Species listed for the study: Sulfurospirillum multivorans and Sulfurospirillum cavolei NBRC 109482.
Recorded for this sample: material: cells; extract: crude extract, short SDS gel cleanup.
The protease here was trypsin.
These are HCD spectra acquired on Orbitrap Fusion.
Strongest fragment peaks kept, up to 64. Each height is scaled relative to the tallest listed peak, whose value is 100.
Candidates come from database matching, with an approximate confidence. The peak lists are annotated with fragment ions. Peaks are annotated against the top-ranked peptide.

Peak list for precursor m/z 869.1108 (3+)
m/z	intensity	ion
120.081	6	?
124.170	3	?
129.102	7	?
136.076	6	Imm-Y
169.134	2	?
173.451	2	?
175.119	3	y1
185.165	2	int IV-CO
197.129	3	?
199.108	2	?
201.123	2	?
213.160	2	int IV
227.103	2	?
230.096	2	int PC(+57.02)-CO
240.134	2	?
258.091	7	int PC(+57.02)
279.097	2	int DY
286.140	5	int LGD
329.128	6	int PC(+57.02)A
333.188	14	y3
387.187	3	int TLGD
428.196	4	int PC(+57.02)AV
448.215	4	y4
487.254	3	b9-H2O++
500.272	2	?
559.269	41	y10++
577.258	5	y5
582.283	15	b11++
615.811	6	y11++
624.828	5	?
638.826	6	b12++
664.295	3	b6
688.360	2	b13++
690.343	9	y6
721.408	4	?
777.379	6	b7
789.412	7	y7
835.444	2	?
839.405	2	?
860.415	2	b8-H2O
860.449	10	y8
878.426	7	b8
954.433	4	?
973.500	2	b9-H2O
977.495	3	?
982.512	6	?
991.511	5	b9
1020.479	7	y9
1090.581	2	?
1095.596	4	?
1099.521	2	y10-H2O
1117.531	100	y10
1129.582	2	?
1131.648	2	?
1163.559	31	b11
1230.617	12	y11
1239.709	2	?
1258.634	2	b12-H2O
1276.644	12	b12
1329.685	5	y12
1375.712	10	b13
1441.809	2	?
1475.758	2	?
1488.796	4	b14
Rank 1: ADYKGELTLGDIVIPC(+57.02)AVLEDGTR
Estimated probability: 99%
Other contenders: none
Modified residues: carbamidomethylation on C16; Molecular formula: C113H185N29O39S; Calculated monoisotopic mass: 2604.3105 Da; Explained intensity: 84%; Bonds covered: 16 of 23; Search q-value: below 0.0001; Observed mass: 2604.311 Da; Order not shown by the fragments: A1-E6, G10-D11, G22-T23